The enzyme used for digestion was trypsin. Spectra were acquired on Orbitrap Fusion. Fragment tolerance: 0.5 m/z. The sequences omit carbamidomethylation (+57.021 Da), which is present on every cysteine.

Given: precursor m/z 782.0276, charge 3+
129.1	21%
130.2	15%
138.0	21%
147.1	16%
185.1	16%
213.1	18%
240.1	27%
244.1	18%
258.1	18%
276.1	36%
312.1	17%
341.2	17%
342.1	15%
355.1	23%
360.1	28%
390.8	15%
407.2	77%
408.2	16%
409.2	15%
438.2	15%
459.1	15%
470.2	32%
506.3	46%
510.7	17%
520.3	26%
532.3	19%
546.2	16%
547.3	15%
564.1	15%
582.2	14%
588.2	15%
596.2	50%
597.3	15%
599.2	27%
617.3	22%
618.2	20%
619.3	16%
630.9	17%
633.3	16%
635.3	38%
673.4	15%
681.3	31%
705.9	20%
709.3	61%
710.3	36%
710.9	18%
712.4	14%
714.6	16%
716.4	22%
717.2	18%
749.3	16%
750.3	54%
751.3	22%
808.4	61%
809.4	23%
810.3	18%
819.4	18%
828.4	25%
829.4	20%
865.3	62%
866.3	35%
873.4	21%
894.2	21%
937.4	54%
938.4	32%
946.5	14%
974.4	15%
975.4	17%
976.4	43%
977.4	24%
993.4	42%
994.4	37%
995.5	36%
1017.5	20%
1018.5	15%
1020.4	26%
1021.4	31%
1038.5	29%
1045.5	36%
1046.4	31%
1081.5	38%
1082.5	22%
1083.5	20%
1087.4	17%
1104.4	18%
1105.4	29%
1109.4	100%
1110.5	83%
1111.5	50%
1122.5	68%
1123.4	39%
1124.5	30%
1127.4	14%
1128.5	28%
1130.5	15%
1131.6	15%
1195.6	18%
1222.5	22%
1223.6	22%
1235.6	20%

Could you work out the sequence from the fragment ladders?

For precursor m/z 782.0276 and charge 3+: neutral mass 2343.061 Da.

In the y series, reading runs from the C-terminus and begins at water plus a proton (19.018):
y1 147.1: +128.1 = K/Q
y2 276.1: +129.0 = E
y3 407.2: +131.1 = M
y4 506.3: +99.1 = V
y5 635.3: +129.0 = E
y6 750.3: +115.0 = D
y7 865.3: +115.0 = D
y8 993.4: +128.1 = K/Q
y9 1122.5: +129.1 = E
y10 1235.6: +113.1 = L/I
From: last y ion; to: whole peptide (MH+); difference: 1108.5 = a gap of unknown composition

b series from the N-terminal end, starting value H+ (1.007):
b 596.2: +595.2 = a gap of unknown composition
b 709.3: +113.1 = L/I
b 808.4: +99.1 = V
b 937.4: +129.0 = E
b 1038.5: +101.1 = T
b 1109.4: +70.9 = A
b 1222.5: +113.1 = L/I

Result: {595.2}LVETALE(K/Q)DDEVME(K/Q), incomplete where a mass is shown. L is written for L/I.

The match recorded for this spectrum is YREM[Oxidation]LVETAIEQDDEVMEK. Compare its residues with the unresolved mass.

595.2 = YREM[Oxidation] (calculated 595.242)
Calculated mass 2343.061 Da; observed 2343.061 Da.

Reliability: 99%
Peak assignments: y1-H2O = 129.1; y1 = 147.1; y2-H2O = 258.1; y2 = 276.1; b5^2 = 355.1; y3 = 407.2; y3 M+1 = 408.2; y4 = 506.3; b4 = 596.2; b4 M+1 = 597.3; y5-H2O = 617.3; y5 = 635.3; b5 = 709.3; b5 M+1 = 710.3; y6 = 750.3; y6 M+1 = 751.3; b6 = 808.4; b6 M+1 = 809.4; y7 = 865.3; y7 M+1 = 866.3; b7 = 937.4; b7 M+1 = 938.4; y8-H2O = 975.4; y8 = 993.4; b8-NH3 = 1021.4; b8 = 1038.5; b9 = 1109.4; b9 M+1 = 1110.5; y9 = 1122.5; y9 M+1 = 1123.4; b10 = 1222.5; y10 = 1235.6